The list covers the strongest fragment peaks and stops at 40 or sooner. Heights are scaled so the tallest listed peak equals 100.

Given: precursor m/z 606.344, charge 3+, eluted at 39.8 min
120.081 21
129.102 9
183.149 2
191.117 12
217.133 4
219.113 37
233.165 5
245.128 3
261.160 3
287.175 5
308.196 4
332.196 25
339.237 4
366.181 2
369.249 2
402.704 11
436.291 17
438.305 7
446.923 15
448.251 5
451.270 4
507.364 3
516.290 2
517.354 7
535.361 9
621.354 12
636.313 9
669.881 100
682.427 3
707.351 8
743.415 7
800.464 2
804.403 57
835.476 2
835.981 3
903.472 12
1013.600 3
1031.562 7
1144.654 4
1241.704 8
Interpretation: FALFPPLKVPAGMSVSR - 0.99
Elemental formula: C86H137N21O20S
Calculated monoisotopic mass: 1816.0069 Da
Backbone bonds with an ion: 12 of 16
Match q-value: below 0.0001
From protein: Molecular chaperone (Amuc_1789, B2UMQ1)
Position in protein: 81-97
Protein's organism: Akkermansia muciniphila
Precursor neutral mass: 1816.010 Da
Peaks accounted for:
120.081 21 immonium F
129.102 9 unassigned
183.149 2 unassigned
191.117 12 a2
217.133 4 internal FP-CO
219.113 37 b2
233.165 5 internal LF-CO
245.128 3 internal FP
261.160 3 internal LF
287.175 5 unassigned
308.196 4 internal PPL
332.196 25 b3
339.237 4 internal PLK
366.181 2 unassigned
369.249 2 unassigned
402.704 11 y8^2+
436.291 17 internal PPLK
438.305 7 internal PLKV
446.923 15 unassigned
448.251 5 y4
451.270 4 unassigned
507.364 3 unassigned
516.290 2 y10^2+
517.354 7 unassigned
535.361 9 internal PPLKV
621.354 12 y12^2+
636.313 9 y6
669.881 100 y13^2+
682.427 3 unassigned
707.351 8 y7
743.415 7 y14^2+
800.464 2 unassigned
804.403 57 y8
835.476 2 y16^2+
835.981 3 y16^2+ 13C
903.472 12 y9
1013.600 3 unassigned
1031.562 7 y10
1144.654 4 y11
1241.704 8 y12

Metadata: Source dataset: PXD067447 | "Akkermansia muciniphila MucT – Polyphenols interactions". Species of origin: Akkermansia muciniphila ATCC BAA-835. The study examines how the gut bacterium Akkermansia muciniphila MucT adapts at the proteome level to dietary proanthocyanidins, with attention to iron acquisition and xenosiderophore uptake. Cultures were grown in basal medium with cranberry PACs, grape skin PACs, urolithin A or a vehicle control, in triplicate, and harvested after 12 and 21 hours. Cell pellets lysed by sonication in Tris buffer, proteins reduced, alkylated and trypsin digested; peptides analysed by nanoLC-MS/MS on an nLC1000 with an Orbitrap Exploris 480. Sample conditions: strain: MucT (ATCC BAA-835); material: cells; medium: basal medium; treatment: vehicle control; time: 21 h. For digestion, trypsin was used. Spectra from Orbitrap Exploris 480, fragmentation method HCD.